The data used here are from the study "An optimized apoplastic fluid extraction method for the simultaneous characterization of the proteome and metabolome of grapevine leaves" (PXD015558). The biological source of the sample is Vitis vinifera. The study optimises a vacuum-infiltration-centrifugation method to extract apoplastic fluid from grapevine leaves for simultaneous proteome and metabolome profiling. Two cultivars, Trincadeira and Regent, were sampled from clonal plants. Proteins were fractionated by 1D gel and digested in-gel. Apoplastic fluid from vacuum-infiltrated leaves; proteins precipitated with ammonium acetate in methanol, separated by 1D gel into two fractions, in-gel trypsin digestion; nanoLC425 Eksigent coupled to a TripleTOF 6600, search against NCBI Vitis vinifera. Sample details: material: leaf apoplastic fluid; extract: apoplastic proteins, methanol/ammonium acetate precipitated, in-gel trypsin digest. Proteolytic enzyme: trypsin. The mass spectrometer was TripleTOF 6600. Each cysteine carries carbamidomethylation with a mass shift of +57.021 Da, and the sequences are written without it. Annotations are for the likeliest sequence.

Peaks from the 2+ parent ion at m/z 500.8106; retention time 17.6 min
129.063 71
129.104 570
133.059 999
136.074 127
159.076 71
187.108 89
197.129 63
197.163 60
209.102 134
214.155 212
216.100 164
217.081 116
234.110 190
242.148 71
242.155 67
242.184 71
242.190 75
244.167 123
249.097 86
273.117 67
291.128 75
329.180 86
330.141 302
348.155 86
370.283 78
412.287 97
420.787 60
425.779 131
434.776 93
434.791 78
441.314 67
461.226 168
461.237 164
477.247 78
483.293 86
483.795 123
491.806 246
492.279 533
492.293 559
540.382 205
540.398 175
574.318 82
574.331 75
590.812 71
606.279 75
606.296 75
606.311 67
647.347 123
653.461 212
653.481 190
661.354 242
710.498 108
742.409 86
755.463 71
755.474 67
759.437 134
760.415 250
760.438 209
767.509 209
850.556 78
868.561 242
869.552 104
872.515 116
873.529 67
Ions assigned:
133.059 y1 +N
234.110 y2 +T
291.128 y3 +G
348.155 y4 +G
461.237 y5 +L
759.437 y8 +KAV
872.515 y9 +L
242.184 b2 +KL
370.283 b3 +K
441.314 b4 +A
540.382 b5 +V
653.461 b6 +L
710.498 b7 +G
767.509 b8 +G
868.561 b9 +T
434.791 b9++
216.100 y2-H2O
217.081 y2-NH3
273.117 y3-H2O
330.141 y4-H2O
742.409 y8-NH3
850.556 b9-H2O
425.779 b9-H2O++
491.806 parent-H2O++
492.293 parent-NH3++
159.076 internal-GT
329.180 internal-LGGT
412.287 internal-LKAV
869.552 b9 iso1
873.529 y9 iso1
Shortlist:
- KLKAVLGGTN, confident
Modified residues: none
Calculated mass: 999.6077 Da
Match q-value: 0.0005
Measured neutral mass: 999.607 Da